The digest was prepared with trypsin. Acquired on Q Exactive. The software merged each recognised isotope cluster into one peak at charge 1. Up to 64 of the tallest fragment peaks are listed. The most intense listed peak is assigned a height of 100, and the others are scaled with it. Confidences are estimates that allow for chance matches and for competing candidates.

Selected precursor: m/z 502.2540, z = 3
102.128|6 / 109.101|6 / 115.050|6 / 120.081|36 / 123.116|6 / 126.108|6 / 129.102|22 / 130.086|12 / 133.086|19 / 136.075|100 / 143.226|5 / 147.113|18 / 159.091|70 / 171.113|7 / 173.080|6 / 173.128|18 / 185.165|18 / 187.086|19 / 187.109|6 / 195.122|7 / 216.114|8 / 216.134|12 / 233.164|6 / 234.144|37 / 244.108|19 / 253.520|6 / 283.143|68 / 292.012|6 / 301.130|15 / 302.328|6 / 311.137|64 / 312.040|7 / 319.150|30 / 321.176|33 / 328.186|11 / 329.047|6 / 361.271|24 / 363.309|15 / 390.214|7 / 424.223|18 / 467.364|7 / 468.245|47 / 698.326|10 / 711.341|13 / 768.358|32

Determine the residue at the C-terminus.
Residue: lysine (K).

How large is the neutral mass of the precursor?
Multiplying (m/z − 1.00728) by 3 gives a neutral mass of 1503.740 Da.

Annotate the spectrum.
147.11 is y1, 234.14 is y2, 321.18 is y3, 468.25 is y4, 711.34 is y6, 768.36 is y7, 311.14 is b2, 424.22 is b3, 129.10 is y1-H2O, 130.09 is y1-NH3, 216.13 is y2-H2O, 319.15 is y5-NH3^2, 283.14 is a2, 115.05 is int GG, 216.11 is int GW-CO, 244.11 is int GW, 301.13 is int GGW, 328.19 is int IVD, 120.08 is immonium F, 136.08 is immonium Y, 159.09 is immonium W

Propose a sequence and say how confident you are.
YFIVDVGGWFSSK
ID confidence: high

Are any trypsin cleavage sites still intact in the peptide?
No missed sites.